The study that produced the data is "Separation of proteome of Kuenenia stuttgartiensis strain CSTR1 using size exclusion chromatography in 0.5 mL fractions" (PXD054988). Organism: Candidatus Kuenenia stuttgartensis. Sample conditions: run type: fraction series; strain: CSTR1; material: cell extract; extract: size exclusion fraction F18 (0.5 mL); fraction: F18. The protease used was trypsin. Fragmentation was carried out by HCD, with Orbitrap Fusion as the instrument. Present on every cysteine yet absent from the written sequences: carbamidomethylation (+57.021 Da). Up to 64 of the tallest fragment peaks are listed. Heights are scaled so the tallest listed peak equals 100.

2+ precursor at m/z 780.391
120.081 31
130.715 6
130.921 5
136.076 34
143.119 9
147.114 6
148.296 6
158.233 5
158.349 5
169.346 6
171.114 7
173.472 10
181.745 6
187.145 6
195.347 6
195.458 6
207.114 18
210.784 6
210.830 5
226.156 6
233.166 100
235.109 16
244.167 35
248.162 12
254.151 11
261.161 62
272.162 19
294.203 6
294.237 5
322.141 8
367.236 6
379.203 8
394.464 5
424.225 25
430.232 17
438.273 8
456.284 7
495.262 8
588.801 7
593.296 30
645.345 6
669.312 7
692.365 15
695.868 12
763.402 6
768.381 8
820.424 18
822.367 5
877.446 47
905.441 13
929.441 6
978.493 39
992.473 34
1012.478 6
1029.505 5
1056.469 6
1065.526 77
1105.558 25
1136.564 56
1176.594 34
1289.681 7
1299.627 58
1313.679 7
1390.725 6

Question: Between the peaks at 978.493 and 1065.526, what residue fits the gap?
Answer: With a residue mass of 87.032, serine (S) matches the gap of 87.033.

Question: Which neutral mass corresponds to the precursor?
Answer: Taking the proton mass 1.00728 off the m/z and then multiplying by 2 gives 1558.767 Da.

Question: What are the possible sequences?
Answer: FIYASTGGAVYGEPK
Posterior probability: 99%

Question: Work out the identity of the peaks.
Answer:
120.081 immonium F
136.076 immonium Y
147.114 y1
207.114 internal YA-28
226.156 y2-18
233.166 a2
235.109 internal YA
244.167 y2
261.161 b2
322.141 internal YAS
424.225 b3
430.232 y4
495.262 b4
593.296 y5
692.365 y6
763.402 y7
820.424 y8
877.446 y9
978.493 y10
1065.526 y11
1136.564 y12
1299.627 y13
Looks chimeric with: GITIAISHVEYETK [z=2] - b2 171.114, y2 248.162, b3 272.162, b5 456.284, y5 669.312, y6 768.381, y7 905.441, y8 992.473, y9 1105.558, y10 1176.594, y11 1289.681, b12 1313.679, y12 1390.725